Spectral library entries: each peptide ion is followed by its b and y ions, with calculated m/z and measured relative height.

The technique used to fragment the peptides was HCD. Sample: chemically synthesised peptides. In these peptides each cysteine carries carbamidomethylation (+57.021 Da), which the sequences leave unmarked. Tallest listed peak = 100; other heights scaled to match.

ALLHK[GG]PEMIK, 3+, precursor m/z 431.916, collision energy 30
• 147.113 — 51 y1
• 185.128 — 27 b2
• 260.197 — 17 y2
• 309.170 — 6 y5(2+)
• 391.237 — 18 y3
• 430.239 — 6 y6(2+)
• 435.271 — 8 b4
• 498.768 — 100 y7(2+)
• 520.280 — 7 y4
• 555.310 — 89 y8(2+)
• 574.318 — 5 b9(2+)
• 611.852 — 26 y9(2+)
• 617.333 — 84 y5
• 677.409 — 5 b5
• 859.471 — 44 y6
• 903.505 — 5 b7
• 996.530 — 8 y7

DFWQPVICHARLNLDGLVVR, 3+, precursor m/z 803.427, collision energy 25
• 263.103 — 3 b2
• 449.182 — 9 b3
• 543.361 — 3 y5
• 577.241 — 4 b4
• 681.902 — 1 y12(2+)
• 761.917 — 4 y13(2+)
• 818.459 — 3 y14(2+)
• 867.993 — 1 y15(2+)
• 916.520 — 100 y16(2+)
• 980.549 — 16 y17(2+)
• 1073.589 — 3 y18(2+)

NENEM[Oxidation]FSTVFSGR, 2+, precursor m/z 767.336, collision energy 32
• 175.119 — 14 y1
• 232.140 — 14 y2
• 244.093 — 61 b2
• 319.172 — 39 y3
• 358.136 — 13 b3
• 466.241 — 80 y4
• 487.178 — 16 b4
• 565.309 — 36 y5
• 666.357 — 42 y6
• 753.389 — 99 y7
• 900.457 — 100 y8
• 1047.493 — 31 y9
• 1176.535 — 12 y10
• 1290.578 — 17 y11

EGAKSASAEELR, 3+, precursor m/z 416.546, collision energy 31
• 175.119 — 44 y1
• 187.071 — 1 b2
• 288.203 — 72 y2
• 309.166 — 3 y5(2+)
• 417.246 — 97 y3
• 495.764 — 3 y9(2+)
• 531.283 — 1 y10(2+)
• 544.273 — 2 b6
• 546.288 — 100 y4
• 559.794 — 3 y11(2+)
• 617.325 — 41 y5
• 631.305 — 4 b7
• 702.342 — 2 b8
• 704.357 — 14 y6
• 775.394 — 2 y7
• 862.427 — 6 y8

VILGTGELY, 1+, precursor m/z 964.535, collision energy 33
• 182.081 — 16 y1
• 213.160 — 100 b2
• 295.165 — 43 y2
• 326.244 — 26 b3
• 383.265 — 21 b4
• 484.313 — 14 b5
• 541.334 — 13 b6
• 582.277 — 7 y5
• 639.298 — 6 y6
• 670.377 — 50 b7
• 752.383 — 23 y7

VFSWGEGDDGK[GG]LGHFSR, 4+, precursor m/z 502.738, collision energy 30
• 175.119 — 5 y1
• 247.144 — 11 b2
• 262.151 — 8 y2
• 273.643 — 3 y4(2+)
• 302.154 — 3 y5(2+)
• 320.179 — 2 y7(3+)
• 334.176 — 3 b3
• 358.696 — 2 y6(2+)
• 409.219 — 13 y3
• 415.871 — 2 y10(3+)
• 479.764 — 6 y7(2+)
• 508.275 — 16 y8(2+)
• 546.278 — 6 y4
• 558.925 — 7 y14(3+)
• 565.789 — 19 y9(2+)
• 603.300 — 29 y5
• 623.302 — 11 y10(2+)
• 651.813 — 43 y11(2+)
• 716.384 — 20 y6
• 744.845 — 100 y13(2+)
• 837.885 — 10 y14(2+)
• 881.401 — 7 y15(2+)
• 1015.543 — 4 y8

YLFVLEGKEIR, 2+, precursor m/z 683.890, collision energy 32
• 175.119 — 26 y1
• 277.155 — 91 b2
• 288.203 — 32 y2
• 301.685 — 2 y5(2+)
• 366.206 — 2 y6(2+)
• 417.246 — 6 y3
• 422.748 — 15 y7(2+)
• 424.223 — 49 b3
• 472.282 — 24 y8(2+)
• 523.292 — 12 b4
• 545.341 — 5 y4
• 545.816 — 50 y9(2+)
• 602.358 — 7 y10(2+)
• 602.362 — 67 y5
• 636.376 — 3 b5
• 731.405 — 65 y6
• 765.418 — 1 b6
• 844.489 — 100 y7
• 943.557 — 67 y8
• 1079.577 — 3 b9
• 1090.625 — 58 y9
• 1203.710 — 4 y10

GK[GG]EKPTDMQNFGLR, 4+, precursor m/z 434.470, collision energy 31
• 175.119 — 34 y1
• 246.650 — 3 y4(2+)
• 288.203 — 23 y2
• 300.167 — 9 b2
• 345.224 — 100 y3
• 378.206 — 3 b6(2+)
• 429.209 — 10 b3
• 435.719 — 41 b7(2+)
• 436.224 — 17 y11(3+)
• 492.293 — 33 y4
• 501.240 — 16 b8(2+)
• 557.304 — 6 b4
• 565.269 — 8 b9(2+)
• 606.336 — 32 y5
• 622.290 — 5 b10(2+)
• 718.354 — 5 y12(2+)
• 734.394 — 2 y6
• 755.405 — 5 b6
• 870.432 — 21 b7
• 1001.472 — 6 b8
• 1129.531 — 2 b9